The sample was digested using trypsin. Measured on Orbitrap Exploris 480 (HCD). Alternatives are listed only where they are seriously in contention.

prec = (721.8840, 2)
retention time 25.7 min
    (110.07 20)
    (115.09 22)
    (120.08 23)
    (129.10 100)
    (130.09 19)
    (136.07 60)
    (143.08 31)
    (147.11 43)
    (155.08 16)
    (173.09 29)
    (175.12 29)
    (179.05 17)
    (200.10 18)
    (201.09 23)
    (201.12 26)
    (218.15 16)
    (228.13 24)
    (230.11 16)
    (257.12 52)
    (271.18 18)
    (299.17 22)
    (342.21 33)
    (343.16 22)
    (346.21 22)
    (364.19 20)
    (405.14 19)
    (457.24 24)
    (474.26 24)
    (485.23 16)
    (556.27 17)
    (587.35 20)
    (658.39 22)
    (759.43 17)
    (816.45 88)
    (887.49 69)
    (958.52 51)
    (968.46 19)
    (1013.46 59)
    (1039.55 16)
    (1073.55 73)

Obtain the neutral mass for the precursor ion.
Neutral mass: 1441.753 Da; formula: (m/z − 1.00728) × 2.

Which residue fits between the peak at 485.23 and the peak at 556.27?
A residue mass of 71.04, that of alanine (A), matches the observed gap of 71.04.

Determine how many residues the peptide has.
A total of 16 residues.

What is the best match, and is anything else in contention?
AAGGLN[Deamidated]AAGTALQQAK
Chance of being right: 99%

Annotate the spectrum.
147.11 = y1, 218.15 = y2, 346.21 = y3, 474.26 = y4, 587.35 = y5, 658.39 = y6, 759.43 = y7, 816.45 = y8, 887.49 = y9, 958.52 = y10, 1073.55 = y11, 143.08 = b2, 200.10 = b3, 257.12 = b4, 485.23 = b6, 556.27 = b7, 129.10 = y1-H2O, 130.09 = y1-NH3, 201.12 = y2-NH3, 457.24 = y4-NH3, 115.09 = a2, 155.08 = int(TA-H2O), 173.09 = int(TA), 228.13 = int(GGL), 230.11 = int(AGT), 299.17 = int(AGGL), 343.16 = int(GGLN[Deamidated])

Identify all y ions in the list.
y1, y2, y3, y4, y5, y6, y7, y8, y9, y10 and y11.